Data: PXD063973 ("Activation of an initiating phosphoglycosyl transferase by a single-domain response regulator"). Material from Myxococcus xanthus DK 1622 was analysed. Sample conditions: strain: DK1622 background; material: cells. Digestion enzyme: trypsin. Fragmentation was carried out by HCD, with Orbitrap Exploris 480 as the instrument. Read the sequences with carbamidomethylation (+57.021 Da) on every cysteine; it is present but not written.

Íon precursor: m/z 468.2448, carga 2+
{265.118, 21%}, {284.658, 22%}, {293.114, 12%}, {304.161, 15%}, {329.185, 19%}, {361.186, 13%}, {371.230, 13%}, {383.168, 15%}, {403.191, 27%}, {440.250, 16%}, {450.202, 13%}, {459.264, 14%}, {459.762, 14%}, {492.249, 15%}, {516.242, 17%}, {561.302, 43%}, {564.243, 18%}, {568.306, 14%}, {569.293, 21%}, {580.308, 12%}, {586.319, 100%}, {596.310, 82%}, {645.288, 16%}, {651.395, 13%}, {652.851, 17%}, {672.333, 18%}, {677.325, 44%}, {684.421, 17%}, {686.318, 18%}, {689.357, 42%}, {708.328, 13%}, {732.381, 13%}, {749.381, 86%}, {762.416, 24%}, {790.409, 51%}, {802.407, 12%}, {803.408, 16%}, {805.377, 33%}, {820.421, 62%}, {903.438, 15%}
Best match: KEISQYAP, probability 0.95
Formula: C42H66N10O14 | Monoisotopic mass: 934.4760 Da | Precursor mass error: -1.0 ppm | Share of listed intensity explained: 38% | Bonds covered: 4 of 7 | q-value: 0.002 | Source protein: Polyribonucleotide nucleotidyltransferase (pnp, Q1DAM1) | Location: 546-553 | Protein's organism: Myxococcus xanthus | Residues the ladder does not order: K1-I3, S4-Q5
What each peak is: b3 at 371.23; b5 at 586.32; b6 at 749.38; b7 at 820.42; b4-H2O at 440.25; b5-H2O at 568.31; b5-NH3 at 569.29; b5-H2O^2 at 284.66; b7-H2O at 802.41; b7-NH3 at 803.41; internal-ISQ at 329.19; internal-ISQY at 492.25